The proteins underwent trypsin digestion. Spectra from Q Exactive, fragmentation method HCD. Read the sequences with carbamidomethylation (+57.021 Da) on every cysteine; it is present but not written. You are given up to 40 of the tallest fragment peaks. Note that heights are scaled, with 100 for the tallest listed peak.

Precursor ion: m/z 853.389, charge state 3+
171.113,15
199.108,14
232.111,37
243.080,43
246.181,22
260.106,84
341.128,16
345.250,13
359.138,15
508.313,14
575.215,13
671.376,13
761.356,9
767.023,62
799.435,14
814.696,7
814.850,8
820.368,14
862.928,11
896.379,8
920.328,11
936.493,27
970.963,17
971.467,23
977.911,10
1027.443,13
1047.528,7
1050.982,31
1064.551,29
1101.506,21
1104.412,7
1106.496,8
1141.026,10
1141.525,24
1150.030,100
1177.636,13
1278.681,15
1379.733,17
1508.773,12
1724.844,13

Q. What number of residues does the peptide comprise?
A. 21 residues.

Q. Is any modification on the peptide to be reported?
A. Nope.

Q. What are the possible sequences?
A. VCPTCSESEETTIQHQYYVVK [99%]

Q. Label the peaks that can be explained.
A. 246.18 y2 | 345.25 y3 | 508.31 y4 | 671.38 y5 | 799.44 y6 | 936.49 y7 | 1064.55 y8 | 1177.64 y9 | 1278.68 y10 | 1379.73 y11 | 1508.77 y12 | 1724.84 y14 | 862.93 y14²⁺ | 970.96 y16²⁺ | 1050.98 y17²⁺ | 1101.51 y18²⁺ | 1150.03 y19²⁺ | 767.02 y19³⁺ | 820.37 y20³⁺ | 260.11 b2 | 1047.53 y8-NH3 | 1141.03 y19-H2O²⁺ | 1141.53 y19-NH3²⁺ | 232.11 a2 | 171.11 int PT-CO | 199.11 int PT | 341.13 int CPT-H2O | 359.14 int CPT | 575.22 int PTCSE | 971.47 y16²⁺ iso1